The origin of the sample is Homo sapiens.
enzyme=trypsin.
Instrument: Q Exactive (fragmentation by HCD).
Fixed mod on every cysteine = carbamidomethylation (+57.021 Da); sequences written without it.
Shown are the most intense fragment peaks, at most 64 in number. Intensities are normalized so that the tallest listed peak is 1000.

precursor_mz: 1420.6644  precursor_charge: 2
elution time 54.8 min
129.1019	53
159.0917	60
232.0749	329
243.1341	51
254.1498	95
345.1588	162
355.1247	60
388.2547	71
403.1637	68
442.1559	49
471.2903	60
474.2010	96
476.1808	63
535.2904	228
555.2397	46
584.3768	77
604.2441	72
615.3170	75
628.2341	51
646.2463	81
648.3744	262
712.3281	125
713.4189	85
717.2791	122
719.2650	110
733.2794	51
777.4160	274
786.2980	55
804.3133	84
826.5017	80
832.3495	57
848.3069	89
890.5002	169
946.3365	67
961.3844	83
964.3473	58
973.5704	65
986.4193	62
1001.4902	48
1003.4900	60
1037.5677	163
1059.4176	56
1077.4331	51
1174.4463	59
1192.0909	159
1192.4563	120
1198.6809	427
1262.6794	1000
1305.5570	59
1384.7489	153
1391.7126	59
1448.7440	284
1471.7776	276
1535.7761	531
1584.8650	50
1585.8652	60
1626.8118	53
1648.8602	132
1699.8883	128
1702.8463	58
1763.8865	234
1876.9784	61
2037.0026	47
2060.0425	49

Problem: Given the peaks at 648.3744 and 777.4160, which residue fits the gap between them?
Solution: The gap amounts to 129.0416; the matching residue is glutamate (E) at residue mass 129.0426.

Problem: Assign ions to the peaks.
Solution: [(129.1019, "y1-H2O"), (232.0749, "b2"), (243.1341, "int IE"), (345.1588, "b3"), (388.2547, "y3"), (403.1637, "int CIE"), (471.2903, "y4-CH4SO"), (474.2010, "b4"), (476.1808, "int SCID"), (535.2904, "y4"), (584.3768, "y5-CH4SO"), (615.3170, "int PQFLE"), (628.2341, "b6-H2O"), (646.2463, "b6"), (648.3744, "y5"), (713.4189, "y6-CH4SO"), (777.4160, "y6"), (804.3133, "b8"), (826.5017, "y7-CH4SO"), (890.5002, "y7"), (946.3365, "b9-H2O"), (964.3473, "b9"), (973.5704, "y8-CH4SO"), (1037.5677, "y8"), (1059.4176, "b10-H2O"), (1077.4331, "b10"), (1174.4463, "b11-H2O"), (1192.4563, "b11"), (1198.6809, "y10-CH4SO"), (1262.6794, "y10"), (1384.7489, "y12-CH4SO"), (1391.7126, "y11"), (1448.7440, "y12"), (1471.7776, "y13-CH4SO"), (1535.7761, "y13"), (1584.8650, "y14-CH4SO"), (1585.8652, "y14-CH4SO 13C"), (1648.8602, "y14"), (1699.8883, "y15-CH4SO"), (1763.8865, "y15"), (1876.9784, "y16"), (2037.0026, "y17"), (2060.0425, "y18-CH4SO")]

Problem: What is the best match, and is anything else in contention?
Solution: ACIEN[Deamidated]GASCIDISGEPQFLELM[Oxidation]QLK
Confidence: strong

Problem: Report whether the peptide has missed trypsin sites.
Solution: None.

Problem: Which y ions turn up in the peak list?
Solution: y3, y4, y5, y6, y7, y8, y10, y11, y12, y13, y14, y15, y16 and y17.

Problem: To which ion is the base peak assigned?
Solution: That's y10 at m/z 1262.6794, in other words the last 10 residues (PQFLELMQLK), charge 1+.